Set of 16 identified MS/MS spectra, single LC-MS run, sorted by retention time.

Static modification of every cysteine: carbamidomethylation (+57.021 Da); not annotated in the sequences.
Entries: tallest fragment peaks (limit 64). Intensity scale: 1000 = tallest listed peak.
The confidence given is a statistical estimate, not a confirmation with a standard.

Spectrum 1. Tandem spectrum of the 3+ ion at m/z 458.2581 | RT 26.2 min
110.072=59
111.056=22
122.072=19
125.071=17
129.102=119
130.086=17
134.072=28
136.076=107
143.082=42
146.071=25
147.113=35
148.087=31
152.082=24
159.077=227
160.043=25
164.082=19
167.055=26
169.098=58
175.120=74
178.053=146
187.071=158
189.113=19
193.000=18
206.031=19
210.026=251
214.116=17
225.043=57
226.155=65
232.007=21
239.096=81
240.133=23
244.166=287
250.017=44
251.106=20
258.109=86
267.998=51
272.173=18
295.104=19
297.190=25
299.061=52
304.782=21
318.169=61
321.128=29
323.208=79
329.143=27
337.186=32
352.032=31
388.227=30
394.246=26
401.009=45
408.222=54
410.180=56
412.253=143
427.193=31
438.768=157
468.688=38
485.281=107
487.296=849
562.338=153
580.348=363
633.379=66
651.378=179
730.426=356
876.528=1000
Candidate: DAAAAPPKAPAPAPK - 0.99
Measured neutral mass: 1371.752 Da
Ions assigned:
110.072=59 ?
111.056=22 ?
122.072=19 ?
125.071=17 ?
129.102=119 y1-18
130.086=17 y1-17
134.072=28 ?
136.076=107 ?
143.082=42 internal AA
146.071=25 ?
147.113=35 y1
148.087=31 ?
152.082=24 ?
159.077=227 a2
160.043=25 ?
164.082=19 ?
167.055=26 ?
169.098=58 internal AP
175.120=74 ?
178.053=146 ?
187.071=158 b2
189.113=19 ?
193.000=18 ?
206.031=19 ?
210.026=251 ?
214.116=17 ?
225.043=57 ?
226.155=65 y2-18
232.007=21 ?
239.096=81 ?
240.133=23 internal AAP
244.166=287 y2
250.017=44 ?
251.106=20 ?
258.109=86 b3
267.998=51 ?
272.173=18 ?
295.104=19 ?
297.190=25 y3-18
299.061=52 ?
304.782=21 ?
318.169=61 ?
321.128=29 ?
323.208=79 internal PPK
329.143=27 b4
337.186=32 internal AAPP
352.032=31 ?
388.227=30 ?
394.246=26 y4-18
401.009=45 ?
408.222=54 ?
410.180=56 ?
412.253=143 y4
427.193=31 ?
438.768=157 y9^2
468.688=38 ?
485.281=107 ?
487.296=849 y10^2
562.338=153 internal PPKAPA
580.348=363 y6
633.379=66 ?
651.378=179 y7
730.426=356 ?
876.528=1000 y9

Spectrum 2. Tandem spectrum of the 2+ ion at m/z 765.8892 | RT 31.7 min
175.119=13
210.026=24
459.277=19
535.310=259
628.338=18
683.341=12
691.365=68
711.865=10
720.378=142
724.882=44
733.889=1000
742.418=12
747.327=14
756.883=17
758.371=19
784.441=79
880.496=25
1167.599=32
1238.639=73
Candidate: M(ox)QADATLPVEQRR - 0.90
Measured neutral mass: 1529.764 Da
Ions assigned:
175.119=13 y1
210.026=24 ?
459.277=19 y3
535.310=259 y9^2
628.338=18 y11^2
683.341=12 ?
691.365=68 ?
711.865=10 ?
720.378=142 ?
724.882=44 ?
733.889=1000 precursor-64^2
742.418=12 ?
747.327=14 b7
756.883=17 precursor-18^2
758.371=19 ?
784.441=79 y6
880.496=25 y7-17
1167.599=32 y10-17
1238.639=73 y11-17

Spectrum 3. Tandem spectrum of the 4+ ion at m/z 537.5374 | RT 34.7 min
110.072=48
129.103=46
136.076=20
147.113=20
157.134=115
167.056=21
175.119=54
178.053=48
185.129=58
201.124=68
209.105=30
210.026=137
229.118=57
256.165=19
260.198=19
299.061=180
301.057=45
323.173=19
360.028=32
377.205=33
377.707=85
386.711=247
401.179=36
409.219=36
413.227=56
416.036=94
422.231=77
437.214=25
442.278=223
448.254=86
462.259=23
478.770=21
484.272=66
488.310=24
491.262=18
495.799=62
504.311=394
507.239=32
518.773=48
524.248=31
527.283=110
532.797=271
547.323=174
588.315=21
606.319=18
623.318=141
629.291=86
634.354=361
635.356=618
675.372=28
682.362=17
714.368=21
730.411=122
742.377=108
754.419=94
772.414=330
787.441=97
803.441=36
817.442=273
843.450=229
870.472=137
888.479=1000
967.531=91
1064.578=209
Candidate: AKTPPQPAYEPPKGQDPAVR - 0.90
Measured neutral mass: 2146.120 Da
Ions assigned:
110.072=48 ?
129.103=46 ?
136.076=20 immonium Y
147.113=20 ?
157.134=115 ?
167.056=21 ?
175.119=54 y1
178.053=48 ?
185.129=58 ?
201.124=68 ?
209.105=30 ?
210.026=137 ?
229.118=57 ?
256.165=19 ?
260.198=19 ?
299.061=180 ?
301.057=45 ?
323.173=19 ?
360.028=32 ?
377.205=33 ?
377.707=85 ?
386.711=247 ?
401.179=36 ?
409.219=36 ?
413.227=56 ?
416.036=94 ?
422.231=77 ?
437.214=25 ?
442.278=223 y4
448.254=86 ?
462.259=23 ?
478.770=21 ?
484.272=66 y9^2
488.310=24 ?
491.262=18 ?
495.799=62 ?
504.311=394 ?
507.239=32 ?
518.773=48 ?
524.248=31 ?
527.283=110 ?
532.797=271 y10^2
547.323=174 ?
588.315=21 y11-18^2
606.319=18 b6-17
623.318=141 ?
629.291=86 ?
634.354=361 ?
635.356=618 ?
675.372=28 ?
682.362=17 ?
714.368=21 y13^2
730.411=122 ?
742.377=108 y7
754.419=94 ?
772.414=330 ?
787.441=97 ?
803.441=36 ?
817.442=273 ?
843.450=229 ?
870.472=137 y8
888.479=1000 ?
967.531=91 y9
1064.578=209 y10

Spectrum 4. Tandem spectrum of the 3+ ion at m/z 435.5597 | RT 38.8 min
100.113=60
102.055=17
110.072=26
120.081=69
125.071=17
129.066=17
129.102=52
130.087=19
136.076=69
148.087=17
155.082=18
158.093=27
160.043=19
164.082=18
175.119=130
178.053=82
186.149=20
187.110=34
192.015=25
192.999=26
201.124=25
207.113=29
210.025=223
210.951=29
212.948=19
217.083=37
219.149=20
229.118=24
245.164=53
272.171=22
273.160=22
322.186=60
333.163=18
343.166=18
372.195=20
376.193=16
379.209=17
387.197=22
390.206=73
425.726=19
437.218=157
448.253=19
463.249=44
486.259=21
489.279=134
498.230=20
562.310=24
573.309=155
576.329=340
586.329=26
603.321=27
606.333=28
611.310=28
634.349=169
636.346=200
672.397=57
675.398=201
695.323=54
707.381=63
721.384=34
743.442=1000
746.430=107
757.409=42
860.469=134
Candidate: TDVENAVLCKR - 0.99
Measured neutral mass: 1303.657 Da
Ions assigned:
100.113=60 ?
102.055=17 immonium E
110.072=26 ?
120.081=69 ?
125.071=17 ?
129.066=17 ?
129.102=52 ?
130.087=19 ?
136.076=69 ?
148.087=17 ?
155.082=18 ?
158.093=27 y1-17
160.043=19 ?
164.082=18 ?
175.119=130 y1
178.053=82 ?
186.149=20 ?
187.110=34 ?
192.015=25 ?
192.999=26 ?
201.124=25 ?
207.113=29 ?
210.025=223 ?
210.951=29 ?
212.948=19 ?
217.083=37 b2
219.149=20 ?
229.118=24 ?
245.164=53 ?
272.171=22 ?
273.160=22 ?
322.186=60 ?
333.163=18 ?
343.166=18 ?
372.195=20 ?
376.193=16 ?
379.209=17 ?
387.197=22 ?
390.206=73 ?
425.726=19 ?
437.218=157 ?
448.253=19 ?
463.249=44 y3
486.259=21 y8-18^2
489.279=134 ?
498.230=20 ?
562.310=24 ?
573.309=155 ?
576.329=340 y4
586.329=26 ?
603.321=27 ?
606.333=28 ?
611.310=28 ?
634.349=169 ?
636.346=200 ?
672.397=57 ?
675.398=201 y5
695.323=54 ?
707.381=63 ?
721.384=34 ?
743.442=1000 ?
746.430=107 y6
757.409=42 ?
860.469=134 y7

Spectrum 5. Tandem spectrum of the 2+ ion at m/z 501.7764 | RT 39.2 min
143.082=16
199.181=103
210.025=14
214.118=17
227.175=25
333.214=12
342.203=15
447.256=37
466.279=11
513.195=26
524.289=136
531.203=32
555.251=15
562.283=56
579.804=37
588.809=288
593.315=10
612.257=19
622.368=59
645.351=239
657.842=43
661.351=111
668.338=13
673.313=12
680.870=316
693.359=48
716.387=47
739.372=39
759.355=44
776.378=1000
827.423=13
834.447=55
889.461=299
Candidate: IIDVDNSVK - 0.99
Measured neutral mass: 1001.538 Da
Ions assigned:
143.082=16 ?
199.181=103 a2
210.025=14 ?
214.118=17 ?
227.175=25 b2
333.214=12 y3
342.203=15 b3
447.256=37 y4
466.279=11 ?
513.195=26 ?
524.289=136 ?
531.203=32 ?
555.251=15 ?
562.283=56 y5
579.804=37 ?
588.809=288 ?
593.315=10 ?
612.257=19 ?
622.368=59 ?
645.351=239 ?
657.842=43 ?
661.351=111 y6
668.338=13 ?
673.313=12 ?
680.870=316 ?
693.359=48 ?
716.387=47 ?
739.372=39 ?
759.355=44 y7-17
776.378=1000 y7
827.423=13 ?
834.447=55 ?
889.461=299 y8
Another precursor seems to contribute: AAALEGRPDVGPPPR (3+, m/z 501.61): 143.08 b2, 214.12 b3, 466.28 y4, 622.37 y6, 834.45 y8

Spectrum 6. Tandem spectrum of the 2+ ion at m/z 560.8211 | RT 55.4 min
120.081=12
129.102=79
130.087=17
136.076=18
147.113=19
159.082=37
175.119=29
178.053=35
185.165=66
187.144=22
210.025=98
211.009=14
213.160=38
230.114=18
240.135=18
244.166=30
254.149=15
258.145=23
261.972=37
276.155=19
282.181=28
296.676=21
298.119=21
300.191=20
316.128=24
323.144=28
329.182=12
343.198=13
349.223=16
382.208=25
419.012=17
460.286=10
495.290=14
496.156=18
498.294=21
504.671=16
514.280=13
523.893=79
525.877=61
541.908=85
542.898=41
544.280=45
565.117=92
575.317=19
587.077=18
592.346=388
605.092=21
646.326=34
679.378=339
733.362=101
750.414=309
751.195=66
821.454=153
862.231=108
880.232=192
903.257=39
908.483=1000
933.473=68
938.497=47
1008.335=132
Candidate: KLEQM(ox)SKLK - 0.85
Measured neutral mass: 1119.628 Da
Ions assigned:
120.081=12 ?
129.102=79 y1-18
130.087=17 y1-17
136.076=18 ?
147.113=19 y1
159.082=37 ?
175.119=29 ?
178.053=35 ?
185.165=66 ?
187.144=22 ?
210.025=98 ?
211.009=14 ?
213.160=38 ?
230.114=18 ?
240.135=18 ?
244.166=30 ?
254.149=15 ?
258.145=23 ?
261.972=37 ?
276.155=19 ?
282.181=28 ?
296.676=21 ?
298.119=21 ?
300.191=20 ?
316.128=24 ?
323.144=28 ?
329.182=12 ?
343.198=13 ?
349.223=16 ?
382.208=25 ?
419.012=17 ?
460.286=10 ?
495.290=14 ?
496.156=18 ?
498.294=21 ?
504.671=16 ?
514.280=13 ?
523.893=79 ?
525.877=61 ?
541.908=85 ?
542.898=41 ?
544.280=45 ?
565.117=92 ?
575.317=19 ?
587.077=18 ?
592.346=388 ?
605.092=21 ?
646.326=34 b5
679.378=339 ?
733.362=101 b6
750.414=309 y6
751.195=66 ?
821.454=153 ?
862.231=108 ?
880.232=192 ?
903.257=39 ?
908.483=1000 ?
933.473=68 ?
938.497=47 ?
1008.335=132 ?

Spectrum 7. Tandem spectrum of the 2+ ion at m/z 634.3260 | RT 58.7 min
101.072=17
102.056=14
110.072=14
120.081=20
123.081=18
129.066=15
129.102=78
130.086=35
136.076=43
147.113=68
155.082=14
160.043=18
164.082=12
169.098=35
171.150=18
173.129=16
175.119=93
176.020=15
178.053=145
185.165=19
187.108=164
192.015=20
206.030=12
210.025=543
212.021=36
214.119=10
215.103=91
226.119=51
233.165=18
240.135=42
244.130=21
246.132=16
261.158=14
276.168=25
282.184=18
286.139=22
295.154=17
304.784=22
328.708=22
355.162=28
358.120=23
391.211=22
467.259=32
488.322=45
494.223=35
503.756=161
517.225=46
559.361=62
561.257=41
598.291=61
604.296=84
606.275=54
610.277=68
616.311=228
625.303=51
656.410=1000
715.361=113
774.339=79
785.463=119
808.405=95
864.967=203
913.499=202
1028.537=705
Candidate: QPEGPTVVMPGR - 0.90
Measured neutral mass: 1266.637 Da
Ions assigned:
101.072=17 a1
102.056=14 immonium E
110.072=14 ?
120.081=20 ?
123.081=18 ?
129.066=15 ?
129.102=78 ?
130.086=35 ?
136.076=43 ?
147.113=68 ?
155.082=14 ?
160.043=18 ?
164.082=12 ?
169.098=35 ?
171.150=18 ?
173.129=16 ?
175.119=93 y1
176.020=15 ?
178.053=145 ?
185.165=19 ?
187.108=164 ?
192.015=20 ?
206.030=12 ?
210.025=543 ?
212.021=36 ?
214.119=10 ?
215.103=91 ?
226.119=51 b2
233.165=18 ?
240.135=42 ?
244.130=21 ?
246.132=16 ?
261.158=14 ?
276.168=25 ?
282.184=18 ?
286.139=22 ?
295.154=17 ?
304.784=22 ?
328.708=22 ?
355.162=28 b3
358.120=23 ?
391.211=22 ?
467.259=32 ?
488.322=45 ?
494.223=35 ?
503.756=161 ?
517.225=46 ?
559.361=62 ?
561.257=41 ?
598.291=61 ?
604.296=84 ?
606.275=54 ?
610.277=68 b6
616.311=228 ?
625.303=51 ?
656.410=1000 ?
715.361=113 ?
774.339=79 ?
785.463=119 ?
808.405=95 b8
864.967=203 ?
913.499=202 y9
1028.537=705 ?

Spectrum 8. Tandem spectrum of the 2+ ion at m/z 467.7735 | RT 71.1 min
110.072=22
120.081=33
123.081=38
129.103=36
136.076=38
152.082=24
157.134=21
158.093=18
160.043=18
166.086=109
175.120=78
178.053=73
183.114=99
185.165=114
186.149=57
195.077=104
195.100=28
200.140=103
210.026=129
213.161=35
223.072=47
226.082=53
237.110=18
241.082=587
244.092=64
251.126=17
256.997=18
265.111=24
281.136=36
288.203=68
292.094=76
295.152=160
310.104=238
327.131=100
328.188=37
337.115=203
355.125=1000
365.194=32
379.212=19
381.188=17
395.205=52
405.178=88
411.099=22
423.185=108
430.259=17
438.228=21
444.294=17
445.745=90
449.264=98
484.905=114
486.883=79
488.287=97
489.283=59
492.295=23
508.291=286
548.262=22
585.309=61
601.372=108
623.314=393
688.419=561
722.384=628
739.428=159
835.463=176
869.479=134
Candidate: VLVDLYGR - 0.99
Measured neutral mass: 933.532 Da
Ions assigned:
110.072=22 ?
120.081=33 ?
123.081=38 ?
129.103=36 ?
136.076=38 immonium Y
152.082=24 ?
157.134=21 ?
158.093=18 y1-17
160.043=18 ?
166.086=109 ?
175.120=78 y1
178.053=73 ?
183.114=99 ?
185.165=114 a2
186.149=57 ?
195.077=104 ?
195.100=28 ?
200.140=103 ?
210.026=129 ?
213.161=35 b2
223.072=47 ?
226.082=53 ?
237.110=18 ?
241.082=587 ?
244.092=64 ?
251.126=17 ?
256.997=18 ?
265.111=24 ?
281.136=36 ?
288.203=68 ?
292.094=76 ?
295.152=160 ?
310.104=238 ?
327.131=100 ?
328.188=37 internal LVD
337.115=203 ?
355.125=1000 ?
365.194=32 ?
379.212=19 ?
381.188=17 ?
395.205=52 y3
405.178=88 ?
411.099=22 ?
423.185=108 ?
430.259=17 ?
438.228=21 ?
444.294=17 ?
445.745=90 ?
449.264=98 ?
484.905=114 ?
486.883=79 ?
488.287=97 ?
489.283=59 ?
492.295=23 ?
508.291=286 y4
548.262=22 ?
585.309=61 ?
601.372=108 ?
623.314=393 y5
688.419=561 ?
722.384=628 y6
739.428=159 ?
835.463=176 y7
869.479=134 ?

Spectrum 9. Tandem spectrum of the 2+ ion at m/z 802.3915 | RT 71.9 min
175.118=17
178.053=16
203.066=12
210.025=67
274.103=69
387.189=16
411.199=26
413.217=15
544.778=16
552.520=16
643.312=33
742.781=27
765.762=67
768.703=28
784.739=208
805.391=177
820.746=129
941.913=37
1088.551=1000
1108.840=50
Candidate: SDALEPSVGNMTQVR - 0.90
Measured neutral mass: 1602.768 Da
Ions assigned:
175.118=17 y1
178.053=16 ?
203.066=12 b2
210.025=67 ?
274.103=69 b3
387.189=16 b4
411.199=26 ?
413.217=15 ?
544.778=16 y10^2
552.520=16 ?
643.312=33 ?
742.781=27 ?
765.762=67 ?
768.703=28 ?
784.739=208 ?
805.391=177 y7
820.746=129 ?
941.913=37 ?
1088.551=1000 y10
1108.840=50 ?

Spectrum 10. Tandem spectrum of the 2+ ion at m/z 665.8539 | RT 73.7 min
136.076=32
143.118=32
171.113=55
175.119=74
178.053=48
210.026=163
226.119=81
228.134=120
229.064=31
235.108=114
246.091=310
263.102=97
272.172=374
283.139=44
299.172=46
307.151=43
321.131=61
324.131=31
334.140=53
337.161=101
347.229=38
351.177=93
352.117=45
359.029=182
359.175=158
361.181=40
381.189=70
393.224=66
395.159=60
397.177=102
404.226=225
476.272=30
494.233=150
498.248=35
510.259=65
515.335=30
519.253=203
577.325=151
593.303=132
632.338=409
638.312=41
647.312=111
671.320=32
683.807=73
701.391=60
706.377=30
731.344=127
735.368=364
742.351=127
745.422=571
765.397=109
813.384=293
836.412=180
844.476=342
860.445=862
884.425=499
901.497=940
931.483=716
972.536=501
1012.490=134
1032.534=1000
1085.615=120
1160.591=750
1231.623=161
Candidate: MNLAGPGLTETVK - 0.99
Measured neutral mass: 1329.693 Da
Ions assigned:
136.076=32 ?
143.118=32 ?
171.113=55 ?
175.119=74 ?
178.053=48 ?
210.026=163 ?
226.119=81 internal AGP
228.134=120 ?
229.064=31 b2-17
235.108=114 ?
246.091=310 b2
263.102=97 ?
272.172=374 ?
283.139=44 internal AGPG
299.172=46 internal NLA
307.151=43 ?
321.131=61 ?
324.131=31 ?
334.140=53 ?
337.161=101 ?
347.229=38 y3
351.177=93 ?
352.117=45 ?
359.029=182 ?
359.175=158 b3
361.181=40 ?
381.189=70 ?
393.224=66 ?
395.159=60 ?
397.177=102 ?
404.226=225 ?
476.272=30 y4
494.233=150 ?
498.248=35 ?
510.259=65 ?
515.335=30 ?
519.253=203 ?
577.325=151 y5
593.303=132 ?
632.338=409 ?
638.312=41 ?
647.312=111 ?
671.320=32 ?
683.807=73 ?
701.391=60 ?
706.377=30 ?
731.344=127 ?
735.368=364 ?
742.351=127 ?
745.422=571 ?
765.397=109 ?
813.384=293 ?
836.412=180 ?
844.476=342 y8
860.445=862 ?
884.425=499 ?
901.497=940 y9
931.483=716 ?
972.536=501 y10
1012.490=134 ?
1032.534=1000 ?
1085.615=120 y11
1160.591=750 ?
1231.623=161 ?

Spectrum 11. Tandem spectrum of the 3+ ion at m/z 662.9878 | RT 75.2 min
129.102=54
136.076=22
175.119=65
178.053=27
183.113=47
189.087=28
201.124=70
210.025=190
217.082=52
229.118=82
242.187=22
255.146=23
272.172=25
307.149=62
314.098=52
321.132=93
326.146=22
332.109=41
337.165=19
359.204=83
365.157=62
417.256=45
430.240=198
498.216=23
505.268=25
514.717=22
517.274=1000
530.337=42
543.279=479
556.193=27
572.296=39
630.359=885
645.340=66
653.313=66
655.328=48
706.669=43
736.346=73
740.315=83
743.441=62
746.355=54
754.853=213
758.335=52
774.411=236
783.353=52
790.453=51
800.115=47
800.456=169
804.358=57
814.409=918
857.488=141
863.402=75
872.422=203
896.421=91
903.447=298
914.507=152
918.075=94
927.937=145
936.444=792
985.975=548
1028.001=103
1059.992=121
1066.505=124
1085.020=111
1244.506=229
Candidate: GGTGADDALGGGGSGGGLLSASPR - 0.90
Measured neutral mass: 1985.942 Da
Ions assigned:
129.102=54 ?
136.076=22 ?
175.119=65 y1
178.053=27 ?
183.113=47 ?
189.087=28 ?
201.124=70 ?
210.025=190 ?
217.082=52 ?
229.118=82 ?
242.187=22 ?
255.146=23 y2-17
272.172=25 y2
307.149=62 ?
314.098=52 ?
321.132=93 ?
326.146=22 b5-18
332.109=41 ?
337.165=19 ?
359.204=83 y3
365.157=62 ?
417.256=45 ?
430.240=198 y4
498.216=23 ?
505.268=25 ?
514.717=22 ?
517.274=1000 y5
530.337=42 ?
543.279=479 ?
556.193=27 b7-18
572.296=39 ?
630.359=885 y6
645.340=66 ?
653.313=66 ?
655.328=48 ?
706.669=43 ?
736.346=73 ?
740.315=83 b9-18
743.441=62 y7
746.355=54 ?
754.853=213 ?
758.335=52 b9
774.411=236 ?
783.353=52 ?
790.453=51 ?
800.115=47 ?
800.456=169 y8
804.358=57 ?
814.409=918 ?
857.488=141 y9
863.402=75 ?
872.422=203 ?
896.421=91 ?
903.447=298 ?
914.507=152 y10
918.075=94 ?
927.937=145 ?
936.444=792 ?
985.975=548 ?
1028.001=103 ?
1059.992=121 ?
1066.505=124 ?
1085.020=111 ?
1244.506=229 b17

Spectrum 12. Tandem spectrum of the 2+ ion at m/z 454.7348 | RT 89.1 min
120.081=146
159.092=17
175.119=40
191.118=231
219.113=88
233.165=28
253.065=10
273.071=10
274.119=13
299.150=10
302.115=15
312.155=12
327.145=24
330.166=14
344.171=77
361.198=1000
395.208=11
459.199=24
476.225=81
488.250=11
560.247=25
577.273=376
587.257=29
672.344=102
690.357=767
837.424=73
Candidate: AFLTDWR - 0.99
Measured neutral mass: 907.455 Da
Ions assigned:
120.081=146 immonium F
159.092=17 immonium W
175.119=40 y1
191.118=231 a2
219.113=88 b2
233.165=28 ?
253.065=10 ?
273.071=10 ?
274.119=13 internal DW-28
299.150=10 ?
302.115=15 internal DW
312.155=12 internal LTD-18
327.145=24 ?
330.166=14 internal LTD
344.171=77 y2-17
361.198=1000 y2
395.208=11 ?
459.199=24 y3-17
476.225=81 y3
488.250=11 ?
560.247=25 y4-17
577.273=376 y4
587.257=29 ?
672.344=102 y5-18
690.357=767 y5
837.424=73 y6

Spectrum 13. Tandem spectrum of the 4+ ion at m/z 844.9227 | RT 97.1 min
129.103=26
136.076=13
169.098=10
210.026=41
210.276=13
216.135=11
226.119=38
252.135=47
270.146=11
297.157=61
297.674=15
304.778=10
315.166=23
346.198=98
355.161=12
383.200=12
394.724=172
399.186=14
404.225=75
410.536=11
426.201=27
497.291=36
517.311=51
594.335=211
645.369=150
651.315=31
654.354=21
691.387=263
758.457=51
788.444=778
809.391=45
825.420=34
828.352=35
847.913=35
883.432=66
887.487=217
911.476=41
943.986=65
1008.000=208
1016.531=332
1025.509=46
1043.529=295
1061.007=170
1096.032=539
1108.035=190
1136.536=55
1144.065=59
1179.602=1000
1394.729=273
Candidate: NVSVNHFLGLSEPYHAPGEAAPATEPPPPPQR - 0.90
Measured neutral mass: 3375.662 Da
Ions assigned:
129.103=26 ?
136.076=13 immonium Y
169.098=10 internal AP
210.026=41 ?
210.276=13 ?
216.135=11 ?
226.119=38 internal PQ
252.135=47 internal PAT-18
270.146=11 internal PAT
297.157=61 ?
297.674=15 y5^2
304.778=10 ?
315.166=23 ?
346.198=98 y6^2
355.161=12 internal APGE
383.200=12 b4-17
394.724=172 y7^2
399.186=14 internal PATE
404.225=75 ?
410.536=11 ?
426.201=27 internal PGEAA
497.291=36 y4
517.311=51 ?
594.335=211 y5
645.369=150 ?
651.315=31 b6
654.354=21 ?
691.387=263 y6
758.457=51 ?
788.444=778 y7
809.391=45 ?
825.420=34 ?
828.352=35 ?
847.913=35 b15^2
883.432=66 b16^2
887.487=217 ?
911.476=41 b8
943.986=65 ?
1008.000=208 ?
1016.531=332 ?
1025.509=46 b30^3
1043.529=295 ?
1061.007=170 ?
1096.032=539 b21^2
1108.035=190 ?
1136.536=55 ?
1144.065=59 ?
1179.602=1000 ?
1394.729=273 b13

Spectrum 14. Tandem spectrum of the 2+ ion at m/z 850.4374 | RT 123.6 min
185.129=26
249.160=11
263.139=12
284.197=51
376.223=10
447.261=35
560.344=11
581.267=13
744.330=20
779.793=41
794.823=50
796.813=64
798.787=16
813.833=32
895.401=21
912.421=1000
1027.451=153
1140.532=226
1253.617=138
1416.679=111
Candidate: ALVYIIDPAYGYGER - 0.99
Measured neutral mass: 1698.860 Da
Ions assigned:
185.129=26 b2
249.160=11 ?
263.139=12 internal VY
284.197=51 b3
376.223=10 internal LVY
447.261=35 b4
560.344=11 b5
581.267=13 y5
744.330=20 y6
779.793=41 ?
794.823=50 ?
796.813=64 ?
798.787=16 ?
813.833=32 ?
895.401=21 y8-17
912.421=1000 y8
1027.451=153 y9
1140.532=226 y10
1253.617=138 y11
1416.679=111 y12

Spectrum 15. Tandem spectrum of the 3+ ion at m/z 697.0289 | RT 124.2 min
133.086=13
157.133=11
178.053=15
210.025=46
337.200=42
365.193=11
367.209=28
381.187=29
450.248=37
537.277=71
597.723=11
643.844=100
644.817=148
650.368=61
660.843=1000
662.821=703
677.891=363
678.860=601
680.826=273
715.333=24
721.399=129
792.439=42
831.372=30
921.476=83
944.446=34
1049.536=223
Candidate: AISPPLAAM(ox)TAQEAALSGAFR - 0.90
Measured neutral mass: 2088.065 Da
Ions assigned:
133.086=13 ?
157.133=11 a2
178.053=15 ?
210.025=46 ?
337.200=42 ?
365.193=11 ?
367.209=28 ?
381.187=29 ?
450.248=37 y4
537.277=71 y5
597.723=11 ?
643.844=100 ?
644.817=148 ?
650.368=61 y6
660.843=1000 ?
662.821=703 ?
677.891=363 ?
678.860=601 ?
680.826=273 ?
715.333=24 ?
721.399=129 y7
792.439=42 y8
831.372=30 ?
921.476=83 y9
944.446=34 ?
1049.536=223 y10

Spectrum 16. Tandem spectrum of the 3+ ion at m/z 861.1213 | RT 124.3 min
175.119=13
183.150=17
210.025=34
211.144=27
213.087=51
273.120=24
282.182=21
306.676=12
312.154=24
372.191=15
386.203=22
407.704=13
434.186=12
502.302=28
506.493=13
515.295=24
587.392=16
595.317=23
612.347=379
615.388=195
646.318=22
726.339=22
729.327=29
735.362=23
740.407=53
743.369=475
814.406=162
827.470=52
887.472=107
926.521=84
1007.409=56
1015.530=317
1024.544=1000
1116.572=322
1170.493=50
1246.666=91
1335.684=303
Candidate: SSSTAPTPPPPLLPDVPLAPGTTPDR - 0.90
Measured neutral mass: 2580.342 Da
Ions assigned:
175.119=13 y1
183.150=17 internal PL-28
210.025=34 ?
211.144=27 internal PL
213.087=51 internal PD
273.120=24 y2-17
282.182=21 internal PLA
306.676=12 ?
312.154=24 internal PDV
372.191=15 y7^2
386.203=22 ?
407.704=13 y8^2
434.186=12 b5
502.302=28 internal PPPPL
506.493=13 ?
515.295=24 ?
587.392=16 ?
595.317=23 ?
612.347=379 ?
615.388=195 internal PPPPLL
646.318=22 y6
726.339=22 y7-17
729.327=29 b8
735.362=23 ?
740.407=53 ?
743.369=475 y7
814.406=162 y8
827.470=52 ?
887.472=107 ?
926.521=84 ?
1007.409=56 ?
1015.530=317 ?
1024.544=1000 y10
1116.572=322 ?
1170.493=50 ?
1246.666=91 b13
1335.684=303 y13

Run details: Derived from Chlamydomonas reinhardtii. Sample conditions: material: isolated lipid droplets; treatment: nitrogen starvation; genotype: abhd1-1 knockout. The protease here was trypsin. Spectrometer: Q Exactive HF.